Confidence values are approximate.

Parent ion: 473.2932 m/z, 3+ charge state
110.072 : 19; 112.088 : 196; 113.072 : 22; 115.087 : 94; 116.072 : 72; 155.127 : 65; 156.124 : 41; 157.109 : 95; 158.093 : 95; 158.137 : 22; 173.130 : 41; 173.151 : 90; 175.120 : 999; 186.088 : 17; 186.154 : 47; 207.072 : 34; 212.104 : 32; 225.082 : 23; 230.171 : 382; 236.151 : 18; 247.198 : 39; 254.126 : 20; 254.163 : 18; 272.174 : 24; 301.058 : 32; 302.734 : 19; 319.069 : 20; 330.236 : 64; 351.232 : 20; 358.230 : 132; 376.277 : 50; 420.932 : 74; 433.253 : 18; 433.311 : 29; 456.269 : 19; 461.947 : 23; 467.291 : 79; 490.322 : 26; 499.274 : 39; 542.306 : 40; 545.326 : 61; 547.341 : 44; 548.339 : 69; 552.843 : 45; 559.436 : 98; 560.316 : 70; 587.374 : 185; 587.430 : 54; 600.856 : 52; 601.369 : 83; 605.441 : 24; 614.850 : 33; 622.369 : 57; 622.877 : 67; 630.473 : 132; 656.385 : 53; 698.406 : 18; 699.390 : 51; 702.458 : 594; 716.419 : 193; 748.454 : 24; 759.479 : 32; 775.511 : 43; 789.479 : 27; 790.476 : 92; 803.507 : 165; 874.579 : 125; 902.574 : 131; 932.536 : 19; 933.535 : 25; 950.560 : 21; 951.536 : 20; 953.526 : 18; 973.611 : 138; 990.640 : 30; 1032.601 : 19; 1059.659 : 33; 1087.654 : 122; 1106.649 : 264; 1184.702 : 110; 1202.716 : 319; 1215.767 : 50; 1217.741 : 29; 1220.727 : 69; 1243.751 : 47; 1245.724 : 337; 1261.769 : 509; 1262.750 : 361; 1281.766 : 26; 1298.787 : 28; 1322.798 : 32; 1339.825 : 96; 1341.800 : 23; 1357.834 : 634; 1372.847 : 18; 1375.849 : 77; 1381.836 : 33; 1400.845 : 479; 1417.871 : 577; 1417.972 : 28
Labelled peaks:
| m/z | ion |
|---|---|
| 175.120 | y1 +R |
| 716.419 | y6 |
| 587.430 | b1 +(+229.16)-K(+229.16) |
| 702.458 | b2 +D |
| 803.507 | b3 +T |
| 902.574 | b4 +V |
| 973.611 | b5 +A |
| 1087.654 | b6 +N |
| 1243.751 | b7 +R |
| 157.109 | y1-H2O |
| 158.093 | y1-NH3 |
| 499.274 | y4-NH3 |
| 698.406 | y6-H2O |
| 699.390 | y6-NH3 |
| 559.436 | a1 |
| 775.511 | a3 |
| 874.579 | a4 |
| 1059.659 | a6 |
| 1215.767 | a7 |
| 467.291 | p-H2O+++ |
| 1417.871 | p |
| 112.088 | imm R-NH3 |
| 230.171 | intact tag |
Suggested sequence: (+229.16)-K(+229.16)DTVANRR (99%)
Modifications: a TMT 6/10/11-plex tag on the N-terminus and a TMT 6/10/11-plex tag on K1; Precursor error: +0.8 ppm; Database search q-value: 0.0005; Source protein: Large ribosomal subunit protein bL17 (rplQ, Q0K646); Location: 57-64; Measured neutral mass: 1416.858 Da

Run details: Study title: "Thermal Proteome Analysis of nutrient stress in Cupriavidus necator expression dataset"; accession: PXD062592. Sample from Cupriavidus necator H16. Recorded for this sample: strain: H16; material: cells. Protease for the digest: trypsin. For these measurements the instrument was Q Exactive. The peak lists were processed by MaxQuant, which moves fragments of known charge to their 1+ m/z.